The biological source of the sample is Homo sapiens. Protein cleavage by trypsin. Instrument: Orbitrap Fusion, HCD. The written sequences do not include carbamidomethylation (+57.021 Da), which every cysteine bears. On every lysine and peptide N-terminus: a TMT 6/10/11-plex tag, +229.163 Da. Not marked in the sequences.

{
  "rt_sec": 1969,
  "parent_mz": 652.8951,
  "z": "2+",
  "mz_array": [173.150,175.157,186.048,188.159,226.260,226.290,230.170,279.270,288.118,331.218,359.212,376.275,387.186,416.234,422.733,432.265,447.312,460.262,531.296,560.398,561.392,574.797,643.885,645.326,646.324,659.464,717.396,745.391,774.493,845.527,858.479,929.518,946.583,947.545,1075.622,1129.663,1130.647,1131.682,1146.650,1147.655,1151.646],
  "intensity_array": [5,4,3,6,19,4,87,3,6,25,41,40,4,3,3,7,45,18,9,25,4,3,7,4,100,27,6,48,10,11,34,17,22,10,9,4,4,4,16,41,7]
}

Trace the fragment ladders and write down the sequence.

Converting the precursor at m/z 652.8951 (2+) to neutral mass gives 1303.776 Da.

Here is the y series, read from the C-terminus and starting from water plus a proton (19.018):
y1 376.275: +357.257 = K(+229.16)
y2 447.312: +71.037 = A
y3 560.398: +113.086 = L/I
y4 659.464: +99.066 = V
y5 774.493: +115.029 = D
y6 845.527: +71.034 = A
y7 946.583: +101.056 = T
Last y ion to MH+: 358.20 = E with the terminal +229.16

The b ions, taken from the N-terminus, build up from a proton (1.007):
b1 359.212: +358.205 = E with the terminal +229.16
b2 460.262: +101.050 = T
b3 531.296: +71.034 = A
b4 646.324: +115.028 = D
b5 745.391: +99.067 = V
b6 858.479: +113.088 = L/I
b7 929.518: +71.039 = A
Subtracting water and the last b ion from MH+: 357.25 = K(+229.16)

Calculated mass 1303.775 Da; matched peptide ETADVIAK. The masses do not tell L from I, so that choice is not read from the ladders.

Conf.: firm
Peaks accounted for:
ion	m/z
whole tag	230.17
int. TAD	288.12
a1	331.22
b1	359.21
y1	376.28
int. TADV	387.19
a2	432.27
y2	447.31
b2	460.26
b3	531.30
y3	560.40
p-H2O 2+	643.89
b4	646.32
y4	659.46
a5	717.40
b5	745.39
y5	774.49
y6	845.53
b6	858.48
b7	929.52
y7	946.58